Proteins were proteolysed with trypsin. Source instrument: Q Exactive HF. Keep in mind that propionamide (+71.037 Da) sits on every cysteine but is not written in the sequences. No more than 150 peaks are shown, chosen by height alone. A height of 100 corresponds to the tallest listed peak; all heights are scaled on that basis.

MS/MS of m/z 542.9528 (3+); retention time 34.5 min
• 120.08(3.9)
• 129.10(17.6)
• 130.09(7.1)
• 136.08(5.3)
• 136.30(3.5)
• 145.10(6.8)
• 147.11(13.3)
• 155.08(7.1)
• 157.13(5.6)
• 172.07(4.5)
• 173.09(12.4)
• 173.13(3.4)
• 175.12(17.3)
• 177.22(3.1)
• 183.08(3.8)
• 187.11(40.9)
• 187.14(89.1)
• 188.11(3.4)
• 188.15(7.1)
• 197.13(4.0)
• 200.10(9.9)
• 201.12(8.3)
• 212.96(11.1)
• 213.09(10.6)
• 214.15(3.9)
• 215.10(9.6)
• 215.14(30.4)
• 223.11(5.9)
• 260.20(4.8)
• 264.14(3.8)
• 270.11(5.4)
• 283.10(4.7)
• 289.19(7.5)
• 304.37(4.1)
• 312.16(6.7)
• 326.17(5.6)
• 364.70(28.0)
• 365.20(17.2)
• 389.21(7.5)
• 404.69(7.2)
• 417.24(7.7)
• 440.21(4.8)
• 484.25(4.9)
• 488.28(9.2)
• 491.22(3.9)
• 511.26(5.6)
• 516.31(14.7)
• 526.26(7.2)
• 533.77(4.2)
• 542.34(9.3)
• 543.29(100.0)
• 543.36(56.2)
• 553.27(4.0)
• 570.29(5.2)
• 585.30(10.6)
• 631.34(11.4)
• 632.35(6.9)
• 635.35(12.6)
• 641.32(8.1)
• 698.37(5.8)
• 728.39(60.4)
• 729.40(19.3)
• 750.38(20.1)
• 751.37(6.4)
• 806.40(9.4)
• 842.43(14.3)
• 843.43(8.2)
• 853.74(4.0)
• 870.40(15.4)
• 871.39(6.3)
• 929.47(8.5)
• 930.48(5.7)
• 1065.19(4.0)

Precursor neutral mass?
1625.837 Da, calculated as (m/z − 1.00728) × 3.

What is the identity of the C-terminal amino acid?
K = lysine.

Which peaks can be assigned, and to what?
147.11 (y1 +K) | 289.19 (y3 +AA) | 145.10 (y3 2+) | 417.24 (y4 +Q) | 516.31 (y5 +V) | 631.34 (y6 +D) | 728.39 (y7 +P) | 364.70 (y7 2+) | 842.43 (y8 +N) | 929.47 (y9 +S) | 215.14 (b2 +TI) | 585.30 (b6) | 698.37 (b7 +L) | 129.10 (y1-H2O) | 130.09 (y1-NH3) | 201.12 (y2-NH3) | 570.29 (y11-NH3 2+) | 197.13 (b2-H2O) | 187.14 (a2) | 172.07 (internal GN) | 187.11 (internal DV-CO) | 200.10 (internal AQ) | 213.09 (internal PD) | 215.10 (internal DV) | 312.16 (internal PDV) | 440.21 (internal PDVQ) | 188.11 (internal DV-CO M+1) | 188.15 (a2 M+1) | 365.20 (y7 2+ M+1) | 729.40 (y7 M+1) | 930.48 (y9 M+1)

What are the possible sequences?
TIAQGNLSNPDVQAAK
Certainty: 99%

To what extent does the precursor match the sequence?
By calculation the m/z is 542.9530, which means an error of -0.4 ppm.

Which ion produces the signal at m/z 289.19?
The ion observed at m/z 289.19 is y3. It represents the last 3 residues (AAK), charge 1+.

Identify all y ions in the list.
y1, y3, y4, y5, y6, y7, y8 and y9.

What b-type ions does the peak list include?
b2, b6 and b7.